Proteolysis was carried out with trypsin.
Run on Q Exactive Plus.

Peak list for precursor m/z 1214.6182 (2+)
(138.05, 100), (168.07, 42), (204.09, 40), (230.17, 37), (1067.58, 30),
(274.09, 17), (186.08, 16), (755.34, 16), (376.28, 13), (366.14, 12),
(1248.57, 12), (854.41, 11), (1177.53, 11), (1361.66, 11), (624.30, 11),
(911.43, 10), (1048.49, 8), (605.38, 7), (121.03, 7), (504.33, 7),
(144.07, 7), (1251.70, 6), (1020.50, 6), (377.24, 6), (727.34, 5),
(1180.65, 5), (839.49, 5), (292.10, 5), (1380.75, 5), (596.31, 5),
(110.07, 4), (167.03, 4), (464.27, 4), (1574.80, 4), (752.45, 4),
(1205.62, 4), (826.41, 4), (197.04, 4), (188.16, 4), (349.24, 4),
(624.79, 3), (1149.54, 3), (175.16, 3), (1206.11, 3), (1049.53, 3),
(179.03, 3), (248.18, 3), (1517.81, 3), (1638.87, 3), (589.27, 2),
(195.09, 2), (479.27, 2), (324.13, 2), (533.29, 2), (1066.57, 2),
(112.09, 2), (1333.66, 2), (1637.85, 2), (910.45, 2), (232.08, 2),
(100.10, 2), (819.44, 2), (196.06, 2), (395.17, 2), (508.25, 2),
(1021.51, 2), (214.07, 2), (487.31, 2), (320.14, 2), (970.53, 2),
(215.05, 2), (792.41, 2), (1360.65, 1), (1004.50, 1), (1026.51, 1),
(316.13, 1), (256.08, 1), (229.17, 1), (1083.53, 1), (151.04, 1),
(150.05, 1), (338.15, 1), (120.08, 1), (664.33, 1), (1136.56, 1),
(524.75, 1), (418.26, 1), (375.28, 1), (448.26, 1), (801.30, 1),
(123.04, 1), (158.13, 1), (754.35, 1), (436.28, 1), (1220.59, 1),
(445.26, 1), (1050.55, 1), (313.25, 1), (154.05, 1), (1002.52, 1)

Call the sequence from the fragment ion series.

The uncharged mass of the precursor at m/z 1214.6182 (2+) is 2427.222 Da.

y ions read from the C-terminal end; the starting point is water plus a proton (19.018):
y1 376.28: +357.26 = K(+229.16)
y2 504.33: +128.05 = Q
y3 605.38: +101.05 = T
y4 752.45: +147.07 = F
y5 839.49: +87.04 = S
y6 970.53: +131.04 = M
y7 1067.58: +97.05 = P
y8 1180.65: +113.07 = L/I
y9 1251.70: +71.05 = A
y10 1380.75: +129.05 = E
y11 1517.81: +137.06 = H
Last y -> MH+ (whole peptide): 910.42 = a stretch that the mass alone does not identify

Beginning at a proton (1.007), read the b ions from the N-terminus:
b1 377.24: +376.23 = F with the terminal +229.16
b2 464.27: +87.03 = S
b3 624.30: +160.03 = C(+57.02)
b4 755.34: +131.04 = M
b5 854.41: +99.07 = V
b6 911.43: +57.02 = G
b7 1048.49: +137.06 = H
b8 1177.53: +129.04 = E
b9 1248.57: +71.04 = A
b10 1361.66: +113.09 = L/I

The peptide comes out as [+229.1629]-FSC[+57.0215]MVGHEALPMSFTQK[+229.1629], calculated mass 2427.215 Da. Caveat: nothing in these steps tells L from I.

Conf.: 99%
Fragment matches: immonium H 110.07, immonium F 120.08, intact tag 230.17, internal PMS 316.13, internal HEA-H2O 320.14, internal GHE 324.13, internal HEA 338.15, a1+ 349.24, y1+ 376.28, b1+ 377.24, internal GHEA 395.17, a2+ 436.28, b2+ 464.27, y2-NH3+ 487.31, y2+ 504.33, b8++ 589.27, a3+ 596.31, y3+ 605.38, b3+ 624.30, b9++ 624.79, a4+ 727.34, y4+ 752.45, b4+ 755.34, a5+ 826.41, y5+ 839.49, b5+ 854.41, b6+ 911.43, y6+ 970.53, a7+ 1020.50, y16++ 1026.51, b7+ 1048.49, y7-NH3+ 1050.55, y7+ 1067.58, a8+ 1149.54, b8+ 1177.53, y8+ 1180.65, prec-H2O++ 1205.62, prec-NH3++ 1206.11, b9+ 1248.57, y9+ 1251.70, a10+ 1333.66, b10+ 1361.66, y10+ 1380.75, y11+ 1517.81, y12+ 1574.80